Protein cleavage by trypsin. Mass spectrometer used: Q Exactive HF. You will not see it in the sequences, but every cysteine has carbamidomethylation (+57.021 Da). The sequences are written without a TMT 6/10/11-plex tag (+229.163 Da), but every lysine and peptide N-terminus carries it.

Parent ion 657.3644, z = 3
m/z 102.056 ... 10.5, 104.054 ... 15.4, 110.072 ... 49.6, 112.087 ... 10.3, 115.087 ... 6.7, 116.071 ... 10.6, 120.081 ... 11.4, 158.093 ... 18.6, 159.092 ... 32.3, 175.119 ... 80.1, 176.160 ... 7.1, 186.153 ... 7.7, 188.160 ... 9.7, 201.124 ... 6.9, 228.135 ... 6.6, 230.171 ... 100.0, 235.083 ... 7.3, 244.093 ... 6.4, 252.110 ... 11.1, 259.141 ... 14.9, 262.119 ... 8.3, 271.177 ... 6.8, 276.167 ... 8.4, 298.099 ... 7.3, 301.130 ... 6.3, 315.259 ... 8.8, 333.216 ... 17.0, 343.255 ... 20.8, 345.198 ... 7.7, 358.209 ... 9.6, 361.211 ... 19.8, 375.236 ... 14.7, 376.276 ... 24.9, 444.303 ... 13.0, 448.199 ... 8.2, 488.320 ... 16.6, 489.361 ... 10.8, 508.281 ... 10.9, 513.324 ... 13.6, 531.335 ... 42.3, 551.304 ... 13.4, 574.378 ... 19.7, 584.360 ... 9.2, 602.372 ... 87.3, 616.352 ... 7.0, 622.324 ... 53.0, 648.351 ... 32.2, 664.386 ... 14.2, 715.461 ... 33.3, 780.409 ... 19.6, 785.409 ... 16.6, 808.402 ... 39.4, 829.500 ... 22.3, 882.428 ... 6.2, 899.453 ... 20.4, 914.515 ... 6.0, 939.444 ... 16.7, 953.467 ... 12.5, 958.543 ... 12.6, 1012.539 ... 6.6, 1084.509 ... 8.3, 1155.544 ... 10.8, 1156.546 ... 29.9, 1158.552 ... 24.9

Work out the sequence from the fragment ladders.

The precursor has m/z 657.3644 and charge 3+, which gives a neutral mass of 1969.071 Da.

Beginning at water plus a proton (19.018), read the y ions from the C-terminus:
y1 175.119: +156.101 = R
y3 375.236: +200.117 = a gap that could be L/I + S, or T + V
y4 488.320: +113.084 = L/I
y5 648.351: +160.031 = C(+57.02)
y6 785.409: +137.058 = H
y7 899.453: +114.044 = N
y8 1012.539: +113.086 = L/I
Last y ion to whole peptide (MH+): 957.54 = an unread stretch

Series: b; read from: N-terminus; start: a proton (1.007):
b1 343.255: +342.248 = L/I with the terminal +229.16
b2 444.303: +101.048 = T
b3 531.335: +87.032 = S
b4 602.372: +71.037 = A
b5 715.461: +113.089 = L/I
b6 829.500: +114.039 = N
b7 958.543: +129.043 = E

Partial sequence: LTSALNELNHCL[gap 200.117]R. Mass does not tell L from I, so L stands for either.

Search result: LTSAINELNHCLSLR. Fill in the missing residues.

The gap of 200.117 is SL, calculated 200.116.
Calculated mass 1969.062 Da; observed 1969.071 Da.

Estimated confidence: 99%
Peak annotations:
102.056: Imm-E
110.072: Imm-H
112.087: Imm-R-NH3
158.093: y1-NH3
175.119: y1
201.124: internal LS
228.135: internal IN
230.171: cleaved tag
244.093: internal NE
252.110: internal NH
271.177: y2-NH3
298.099: internal HC
315.259: a1
343.255: b1
358.209: y3-NH3
375.236: y3
444.303: b2
488.320: y4
513.324: b3-H2O
531.335: b3
574.378: a4
584.360: b4-H2O
602.372: b4
648.351: y5
715.461: b5
785.409: y6
829.500: b6
882.428: y7-NH3
899.453: y7
958.543: b7
1012.539: y8
Likely interfering peptide: MFNWMVTR (2+), giving y2 276.167, b2 508.281, b3 622.324, b4 808.402, b5 939.444, y7 953.467